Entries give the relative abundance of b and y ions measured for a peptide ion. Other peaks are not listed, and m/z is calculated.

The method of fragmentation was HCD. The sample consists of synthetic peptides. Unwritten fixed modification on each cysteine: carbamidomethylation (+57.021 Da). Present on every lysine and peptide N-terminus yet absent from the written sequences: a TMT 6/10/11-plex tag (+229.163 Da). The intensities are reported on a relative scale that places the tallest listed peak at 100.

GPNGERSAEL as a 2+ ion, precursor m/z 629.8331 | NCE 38
132.102 9 y1
261.145 4 y2
287.192 48 b1
420.730 57 b6 2+
438.215 10 y8 2+
464.246 17 b7 2+
498.287 21 b3
499.764 11 b8 2+
555.309 21 b4
564.286 100 b9 2+
575.315 30 y5
684.351 49 b5
704.357 5 y6
761.379 10 y7
972.474 41 y9

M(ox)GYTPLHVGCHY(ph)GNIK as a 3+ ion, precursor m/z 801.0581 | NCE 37
376.276 100 y1
377.206 7 b1
434.227 6 b2
489.360 36 y2
520.760 59 y6 2+
523.271 23 b7 2+
597.290 16 b3
600.775 23 y7 2+
603.403 18 y3
629.286 67 y8 2+
660.424 94 y4
678.820 51 y9 2+
681.331 12 b10 2+
698.338 40 b4
795.391 14 b5
852.418 35 y12 2+
903.454 56 y5
908.475 56 b6
1012.984 11 y15 2+
1040.513 24 y6
1045.534 17 b7
1257.565 32 y8
1356.633 9 y9

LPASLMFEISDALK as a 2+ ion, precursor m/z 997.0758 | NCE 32
343.254 100 b1
376.276 38 y1
440.307 2 b2
489.360 12 y2
511.344 9 b3
560.397 47 y3
598.376 10 b4
675.424 5 y4
711.460 13 b5
762.456 24 y5
825.952 14 y13 2+
842.501 15 b6
875.540 18 y6
989.569 9 b7
1004.583 12 y7
1118.612 16 b8
1151.651 19 y8
1231.696 9 b9
1282.691 17 y9
1318.728 3 b10
1395.776 6 y10
1433.755 18 b11
1482.807 8 y11
1504.792 9 b12
1617.876 8 b13
1650.897 70 y13

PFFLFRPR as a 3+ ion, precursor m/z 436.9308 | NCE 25
136.589 2 y2 2+
175.119 27 y1
214.640 2 y3 2+
272.172 32 y2
288.174 9 y4 2+
344.716 6 y5 2+
418.250 7 y6 2+
428.273 6 y3
474.291 79 b2
519.310 26 b6 2+
567.837 24 b7 2+
575.341 19 y4
621.360 100 b3
688.425 4 y5
734.444 35 b4
881.512 5 b5

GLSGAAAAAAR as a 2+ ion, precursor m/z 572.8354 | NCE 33
175.119 100 y1
246.156 5 y2
287.192 30 b1
301.174 3 y7 2+
317.193 5 y3
388.230 4 y4
400.276 33 b2
459.267 4 y5
487.308 14 b3
530.305 7 y6
544.329 9 b4
601.342 5 y7
615.366 16 b5
658.363 14 y8
686.403 29 b6
745.395 31 y9
757.441 25 b7
828.478 25 b8
858.479 10 y10
899.515 25 b9
970.552 18 b10

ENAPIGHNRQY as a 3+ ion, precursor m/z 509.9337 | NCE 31
182.081 1 y1
359.175 9 y5 2+
359.213 2 b1
387.686 8 y6 2+
466.241 3 y3
473.256 27 b2
474.759 1 b7 2+
492.754 6 y8 2+
531.780 1 b8 2+
544.293 100 b3
580.284 18 y4
609.831 2 b9 2+
641.346 4 b4
673.860 1 b10 2+
717.343 12 y5
754.430 8 b5
774.364 49 y6
811.451 12 b6
887.448 11 y7
984.501 4 y8

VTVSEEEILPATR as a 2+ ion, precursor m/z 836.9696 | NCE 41
175.119 78 y1
276.167 16 y2
329.239 87 b1
347.204 6 y3
430.286 76 b2
444.257 80 y4
529.355 38 b3
557.341 27 y5
616.387 29 b4
670.425 39 y6
745.429 44 b5
799.467 27 y7
874.472 65 b6
928.510 24 y8
1003.515 100 b7
1057.552 9 y9
1116.599 19 b8
1144.584 25 y10
1229.683 4 b9
1243.653 13 y11
1344.701 30 y12
1498.820 6 b12

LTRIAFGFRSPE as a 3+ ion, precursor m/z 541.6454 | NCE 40
148.060 7 y1
245.113 100 y2
300.705 51 b3 2+
332.145 17 y3
343.254 33 b1
392.766 7 b5 2+
444.302 16 b2
466.300 15 b6 2+
488.246 7 y4
494.811 39 b7 2+
568.345 28 b8 2+
590.317 6 y10 2+
635.315 9 y5
640.841 7 y11 2+
646.395 6 b9 2+
692.336 64 y6
839.405 45 y7
910.442 33 y8
1023.526 15 y9
1135.682 3 b8

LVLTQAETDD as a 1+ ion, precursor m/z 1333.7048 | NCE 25
343.254 28 b1
442.323 60 b2
550.199 2 y5
555.407 71 b3
656.454 61 b4
678.258 2 y6
779.305 5 y7
784.513 76 b5
855.550 80 b6
892.389 4 y8
984.593 100 b7
991.458 7 y9
1085.640 51 b8
1200.667 83 b9